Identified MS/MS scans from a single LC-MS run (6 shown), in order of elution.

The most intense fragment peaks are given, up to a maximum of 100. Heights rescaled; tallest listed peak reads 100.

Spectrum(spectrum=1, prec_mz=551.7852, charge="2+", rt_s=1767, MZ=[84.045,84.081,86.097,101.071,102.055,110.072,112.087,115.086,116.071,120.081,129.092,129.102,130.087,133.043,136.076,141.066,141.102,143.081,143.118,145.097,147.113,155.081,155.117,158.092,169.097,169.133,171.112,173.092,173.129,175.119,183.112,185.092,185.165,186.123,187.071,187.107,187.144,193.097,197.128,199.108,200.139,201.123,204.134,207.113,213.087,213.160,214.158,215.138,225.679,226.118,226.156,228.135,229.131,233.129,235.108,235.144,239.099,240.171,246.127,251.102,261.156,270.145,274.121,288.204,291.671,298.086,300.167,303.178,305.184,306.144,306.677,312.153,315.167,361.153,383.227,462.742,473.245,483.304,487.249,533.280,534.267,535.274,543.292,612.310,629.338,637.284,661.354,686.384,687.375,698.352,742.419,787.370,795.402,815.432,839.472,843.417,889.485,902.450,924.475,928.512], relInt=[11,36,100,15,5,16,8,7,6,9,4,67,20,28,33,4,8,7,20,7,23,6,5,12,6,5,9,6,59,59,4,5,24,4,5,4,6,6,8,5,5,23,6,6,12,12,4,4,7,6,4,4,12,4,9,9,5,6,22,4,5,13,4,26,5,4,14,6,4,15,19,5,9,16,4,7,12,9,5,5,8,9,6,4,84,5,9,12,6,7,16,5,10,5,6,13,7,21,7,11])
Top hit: TVC(+57.02)LPTAQGR
P(correct): 90%
Ion assignments:
84.045,Q-17 immonium
86.097,L/I immonium
101.071,Q immonium
112.087,R-17 immonium
133.043,C(cam) immonium
158.092,y1-17
173.129,a2
175.119,y1
183.112,b2-18
201.123,b2
270.145,PTA internal
315.167,y6^2
361.153,b3
383.227,LPTA internal
612.310,y6-17
629.338,y6
742.419,y7
902.450,y8

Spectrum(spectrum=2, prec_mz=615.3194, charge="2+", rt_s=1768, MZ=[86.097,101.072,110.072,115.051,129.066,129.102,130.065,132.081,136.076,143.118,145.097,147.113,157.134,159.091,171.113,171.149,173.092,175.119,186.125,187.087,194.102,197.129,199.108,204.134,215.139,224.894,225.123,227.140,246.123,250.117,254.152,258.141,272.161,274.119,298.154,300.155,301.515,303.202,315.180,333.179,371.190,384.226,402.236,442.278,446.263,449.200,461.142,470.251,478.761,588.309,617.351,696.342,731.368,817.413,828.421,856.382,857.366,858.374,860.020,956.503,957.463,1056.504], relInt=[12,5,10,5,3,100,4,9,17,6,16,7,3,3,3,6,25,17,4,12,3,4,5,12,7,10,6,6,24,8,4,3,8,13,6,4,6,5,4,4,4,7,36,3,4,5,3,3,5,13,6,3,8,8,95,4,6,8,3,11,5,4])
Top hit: SWKPDAQLER
P(correct): 90%
Ion assignments:
86.097,L/I immonium
101.072,Q immonium
159.091,W immonium
175.119,y1
246.123,a2
274.119,b2
371.190,QLE internal
470.251,y8-17^2
478.761,y8^2
731.368,y6
828.421,y7

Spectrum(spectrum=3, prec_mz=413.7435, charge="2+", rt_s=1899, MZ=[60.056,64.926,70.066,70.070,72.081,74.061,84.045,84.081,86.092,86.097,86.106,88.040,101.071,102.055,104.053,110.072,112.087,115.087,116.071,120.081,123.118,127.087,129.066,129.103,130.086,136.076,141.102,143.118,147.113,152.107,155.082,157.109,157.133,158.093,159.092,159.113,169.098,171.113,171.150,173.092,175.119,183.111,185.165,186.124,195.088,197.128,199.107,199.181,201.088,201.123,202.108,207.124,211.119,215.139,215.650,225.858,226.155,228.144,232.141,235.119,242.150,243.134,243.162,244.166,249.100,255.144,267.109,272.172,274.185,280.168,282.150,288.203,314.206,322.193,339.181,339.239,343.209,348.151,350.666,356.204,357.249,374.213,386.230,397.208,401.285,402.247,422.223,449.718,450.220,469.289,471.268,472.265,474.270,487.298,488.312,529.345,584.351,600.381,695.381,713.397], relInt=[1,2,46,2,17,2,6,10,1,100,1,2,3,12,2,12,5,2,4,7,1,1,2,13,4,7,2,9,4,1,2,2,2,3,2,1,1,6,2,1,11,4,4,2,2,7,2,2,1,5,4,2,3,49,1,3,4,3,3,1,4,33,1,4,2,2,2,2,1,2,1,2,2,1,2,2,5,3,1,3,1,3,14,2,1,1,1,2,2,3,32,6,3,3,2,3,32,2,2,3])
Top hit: LELGAARP
P(correct): 98%
Ion assignments:
70.066,P immonium
84.045,E-18 immonium
86.097,L/I immonium
101.071,GA-28 internal
102.055,E immonium
112.087,R-17 immonium
116.071,y1
129.066,GA internal
143.118,LG-28 internal
171.113,LG internal
215.139,a2
228.144,AR internal
242.150,LGA internal
243.134,b2
255.144,y2-17
272.172,y2
343.209,y3
356.204,GAAR internal
471.268,y5
584.351,y6
695.381,y7-18
713.397,y7

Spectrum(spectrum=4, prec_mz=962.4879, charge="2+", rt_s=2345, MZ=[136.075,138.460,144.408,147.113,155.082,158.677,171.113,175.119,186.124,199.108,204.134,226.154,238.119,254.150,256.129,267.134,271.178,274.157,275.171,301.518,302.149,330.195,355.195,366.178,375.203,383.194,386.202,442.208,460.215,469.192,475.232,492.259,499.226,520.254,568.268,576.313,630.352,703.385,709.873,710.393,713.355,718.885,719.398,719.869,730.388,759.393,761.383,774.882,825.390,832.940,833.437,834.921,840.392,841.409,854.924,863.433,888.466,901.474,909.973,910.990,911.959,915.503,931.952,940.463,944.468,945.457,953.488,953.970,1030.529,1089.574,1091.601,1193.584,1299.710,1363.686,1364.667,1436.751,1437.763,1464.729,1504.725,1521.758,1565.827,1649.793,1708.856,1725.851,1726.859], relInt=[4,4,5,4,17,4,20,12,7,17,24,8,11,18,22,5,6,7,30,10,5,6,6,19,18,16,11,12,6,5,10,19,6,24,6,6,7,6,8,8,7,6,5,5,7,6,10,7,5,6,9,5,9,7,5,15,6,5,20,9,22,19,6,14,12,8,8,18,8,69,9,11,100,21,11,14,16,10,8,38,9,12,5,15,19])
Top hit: TPGFGTGLYDREGGLQAGK
P(correct): 99%
Ion assignments:
136.075,Y immonium
147.113,y1
171.113,a2
186.124,y2-18
199.108,b2
204.134,y2
238.119,b3-18
256.129,b3
275.171,y3
302.149,PGF internal
386.202,y4-17
442.208,b5-18
460.215,b5
630.352,y7
713.355,b8-18
759.393,y8
825.390,b16^2
834.921,y16^2
854.924,y17-17^2
863.433,y17^2
911.959,y18^2
915.503,y9
953.488,precursor-18^2
953.970,precursor-17^2
1030.529,y10
1193.584,y11
1363.686,y13
1464.729,y14
1504.725,b15-17
1649.793,b16
1725.851,y17
1726.859,y17 isotope

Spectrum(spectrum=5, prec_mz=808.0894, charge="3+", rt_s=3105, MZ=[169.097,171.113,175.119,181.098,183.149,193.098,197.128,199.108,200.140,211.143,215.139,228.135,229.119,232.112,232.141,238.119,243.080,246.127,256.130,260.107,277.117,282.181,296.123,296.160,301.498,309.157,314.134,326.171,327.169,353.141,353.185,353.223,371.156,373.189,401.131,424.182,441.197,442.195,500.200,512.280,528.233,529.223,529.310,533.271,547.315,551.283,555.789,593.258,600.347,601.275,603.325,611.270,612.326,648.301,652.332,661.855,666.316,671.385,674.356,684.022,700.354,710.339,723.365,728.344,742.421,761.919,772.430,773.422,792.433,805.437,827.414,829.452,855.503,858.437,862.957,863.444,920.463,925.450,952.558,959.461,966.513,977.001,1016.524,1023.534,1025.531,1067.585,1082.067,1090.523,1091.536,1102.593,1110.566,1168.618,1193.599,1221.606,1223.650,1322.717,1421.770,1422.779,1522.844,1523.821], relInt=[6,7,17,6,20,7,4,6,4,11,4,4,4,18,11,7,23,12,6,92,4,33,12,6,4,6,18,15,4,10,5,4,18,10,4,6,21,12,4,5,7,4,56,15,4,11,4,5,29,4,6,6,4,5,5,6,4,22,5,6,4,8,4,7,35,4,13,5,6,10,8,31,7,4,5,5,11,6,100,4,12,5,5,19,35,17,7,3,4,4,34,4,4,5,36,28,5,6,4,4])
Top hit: VC(+57.02)LPLDDSTVVLSGHGPQTTIGR
P(correct): 99%
Ion assignments:
171.113,IG internal
175.119,y1
183.149,LP-28 internal
197.128,TI-18 internal
211.143,LP internal
215.139,TI internal
229.119,LD internal
232.112,a2
232.141,y2
260.107,b2
309.157,PQT-18 internal
326.171,PLD internal
327.169,PQT internal
373.189,b3
441.197,PLDD internal
528.233,PLDDS internal
529.310,y5-18
547.315,y5
555.789,y11^2
603.325,y12-18^2
612.326,y12^2
661.855,y13^2
684.022,y20^3
761.919,y15^2
772.430,y7
805.437,y16^2
829.452,y8
862.957,y17^2
920.463,y18^2
966.513,y9
977.001,y19^2
1016.524,y20-18^2
1023.534,y10
1025.531,y20^2
1082.067,y21^2
1110.566,y11
1223.650,y12
1322.717,y13
1522.844,y15

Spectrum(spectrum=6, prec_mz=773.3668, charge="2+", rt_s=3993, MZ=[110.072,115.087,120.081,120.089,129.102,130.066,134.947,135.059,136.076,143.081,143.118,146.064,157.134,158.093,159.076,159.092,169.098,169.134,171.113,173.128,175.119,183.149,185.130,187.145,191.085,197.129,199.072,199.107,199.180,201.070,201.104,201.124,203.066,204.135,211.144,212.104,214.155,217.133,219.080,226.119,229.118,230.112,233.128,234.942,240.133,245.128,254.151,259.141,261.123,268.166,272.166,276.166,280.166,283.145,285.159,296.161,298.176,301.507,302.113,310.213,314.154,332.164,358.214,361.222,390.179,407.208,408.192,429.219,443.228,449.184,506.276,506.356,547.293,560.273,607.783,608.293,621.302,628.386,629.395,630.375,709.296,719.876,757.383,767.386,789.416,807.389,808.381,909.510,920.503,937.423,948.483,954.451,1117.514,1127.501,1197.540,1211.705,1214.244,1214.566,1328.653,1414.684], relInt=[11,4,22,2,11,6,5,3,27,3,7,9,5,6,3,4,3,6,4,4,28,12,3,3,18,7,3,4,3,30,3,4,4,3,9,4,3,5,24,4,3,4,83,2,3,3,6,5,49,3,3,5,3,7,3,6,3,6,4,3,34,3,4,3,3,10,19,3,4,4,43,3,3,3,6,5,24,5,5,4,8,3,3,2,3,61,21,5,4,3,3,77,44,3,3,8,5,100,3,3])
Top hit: MSLPYFWDVMTR
P(correct): 99%
Ion assignments:
120.081,F immonium
136.076,Y immonium
158.093,y1-17
159.092,W immonium
173.128,SL-28 internal
175.119,y1
183.149,LP-28 internal
191.085,a2
201.070,b2-18
201.124,SL internal
211.144,LP internal
219.080,b2
233.128,PY-28 internal
259.141,y2-17
261.123,PY internal
276.166,y2
280.166,SLP-18 internal
298.176,SLP internal
302.113,WD internal
314.154,b3-18
332.164,b3
390.179,y3-17
407.208,y3
408.192,PYF internal
429.219,b4
449.184,FWD internal
506.276,y4
607.783,y9^2
621.302,y5
709.296,PYFWD internal
807.389,y6
937.423,y7-17
954.451,y7
1117.514,y8
1197.540,y9-17
1214.566,y9
1414.684,y11

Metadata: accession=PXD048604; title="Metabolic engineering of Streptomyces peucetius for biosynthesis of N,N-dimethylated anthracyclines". Sample: Streptomyces peucetius subsp. caesius. Proteins were cut into peptides with trypsin. MS instrument: Q Exactive HF | fragmentation: HCD.